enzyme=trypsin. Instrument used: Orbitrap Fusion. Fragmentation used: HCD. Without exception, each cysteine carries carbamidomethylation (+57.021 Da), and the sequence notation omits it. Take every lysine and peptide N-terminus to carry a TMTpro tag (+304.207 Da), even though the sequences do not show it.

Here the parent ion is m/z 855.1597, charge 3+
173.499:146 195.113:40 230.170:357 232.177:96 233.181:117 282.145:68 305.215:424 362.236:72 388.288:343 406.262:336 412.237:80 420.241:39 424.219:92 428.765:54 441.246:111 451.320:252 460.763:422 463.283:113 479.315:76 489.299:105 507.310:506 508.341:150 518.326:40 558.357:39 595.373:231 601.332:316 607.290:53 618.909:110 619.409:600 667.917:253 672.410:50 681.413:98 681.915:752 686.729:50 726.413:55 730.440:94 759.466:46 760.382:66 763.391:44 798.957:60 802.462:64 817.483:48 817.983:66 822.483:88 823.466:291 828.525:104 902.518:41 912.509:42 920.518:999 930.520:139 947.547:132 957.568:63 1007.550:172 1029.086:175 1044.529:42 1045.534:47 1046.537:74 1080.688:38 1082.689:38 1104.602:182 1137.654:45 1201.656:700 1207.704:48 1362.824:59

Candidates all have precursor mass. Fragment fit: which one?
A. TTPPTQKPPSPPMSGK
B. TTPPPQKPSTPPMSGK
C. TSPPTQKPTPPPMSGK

The answer is TTPPTQKPPSPPMSGK, option A. b and y ions matched to peaks: 22 for A, 12 for B and 10 for C.

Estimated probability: 99%
Annotation:
* 920.52 = y6
* 681.92 = b7 2+
* 1201.66 = y9
* 507.31 = b2
* 305.22 = intact tag
* 460.76 = y6 2+
* 406.26 = b1
* 601.33 = y9 2+
* 823.47 = y5
* 451.32 = y1
* 595.37 = y3
* 1104.60 = y8
* 1029.09 = y14 2+
* 1007.55 = y7
* 508.34 = y2
* 930.52 = b6
* 489.30 = b2-H2O
* 730.44 = b8 2+
* 424.22 = PPTQ internal
* 822.48 = b10 2+
* 412.24 = y5 2+
* 479.32 = a2
* 282.15 = PPS internal
* 817.98 = y10 2+ iso1
* 802.46 = b5
* 1362.82 = b7
* 726.41 = y4
* 607.29 = PPSPPM internal
* 817.48 = y10 2+
* 759.47 = PTQK internal
* 912.51 = b6-H2O
* 195.11 = PP internal